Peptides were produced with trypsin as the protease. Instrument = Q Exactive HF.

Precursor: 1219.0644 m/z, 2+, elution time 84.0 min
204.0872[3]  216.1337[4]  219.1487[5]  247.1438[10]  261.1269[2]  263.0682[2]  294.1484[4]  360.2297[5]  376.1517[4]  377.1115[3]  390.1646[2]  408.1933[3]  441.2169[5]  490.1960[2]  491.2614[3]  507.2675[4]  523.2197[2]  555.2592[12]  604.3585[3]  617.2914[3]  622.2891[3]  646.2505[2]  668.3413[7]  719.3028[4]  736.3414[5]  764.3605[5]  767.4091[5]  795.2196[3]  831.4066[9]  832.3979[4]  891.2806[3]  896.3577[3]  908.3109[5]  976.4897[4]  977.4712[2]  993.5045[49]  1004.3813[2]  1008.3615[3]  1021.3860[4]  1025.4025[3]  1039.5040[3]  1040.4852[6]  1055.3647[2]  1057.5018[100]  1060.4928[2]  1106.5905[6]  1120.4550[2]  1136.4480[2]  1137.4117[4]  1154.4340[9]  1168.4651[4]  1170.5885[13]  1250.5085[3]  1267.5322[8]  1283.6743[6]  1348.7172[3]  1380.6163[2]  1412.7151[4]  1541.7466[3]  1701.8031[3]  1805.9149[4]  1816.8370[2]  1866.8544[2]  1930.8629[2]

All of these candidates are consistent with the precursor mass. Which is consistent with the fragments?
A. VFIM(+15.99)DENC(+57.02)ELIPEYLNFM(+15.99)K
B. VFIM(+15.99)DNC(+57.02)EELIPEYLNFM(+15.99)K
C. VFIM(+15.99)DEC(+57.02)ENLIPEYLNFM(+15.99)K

B - VFIM(+15.99)DNC(+57.02)EELIPEYLNFM(+15.99)K.

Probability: 0.99
Ions assigned: 1057.50 y(8) | 993.50 y(8)-CH4SO | 1170.59 y(9) | 555.26 y(4) | 247.14 b(2) | 831.41 y(6) | 1154.43 b(9) | 1267.53 b(10) | 668.34 y(5) | 1106.59 y(9)-CH4SO | 1040.49 y(8)-NH3 | 1283.67 y(10) | 360.23 b(3) | 441.22 y(3) | 767.41 y(6)-CH4SO | 736.34 b(6) | 764.36 int PEYLNF | 219.15 a(2) | 1412.72 y(11) | 719.30 b(6)-NH3 | 294.15 y(2) | 376.15 int IM(+15.99)D | 507.27 b(4) | 1137.41 b(9)-NH3 | 617.29 int PEYLN | 491.26 y(4)-CH4SO | 1039.50 y(8)-H2O | 408.19 int FIM(+15.99) | 622.29 b(5) | 896.36 b(7) | 1541.75 y(12) | 1250.51 b(10)-NH3 | 1025.40 b(8) | 377.11 int M(+15.99)DN | 1348.72 y(11)-CH4SO | 1701.80 y(13) | 1930.86 y(15) | 1380.62 b(11) | 1866.85 y(15)-CH4SO | 490.20 int IM(+15.99)DN | 263.07 int M(+15.99)D | 261.13 int IM(+15.99) | 523.22 int FIM(+15.99)D | 1136.45 b(9)-H2O | 390.16 int PEY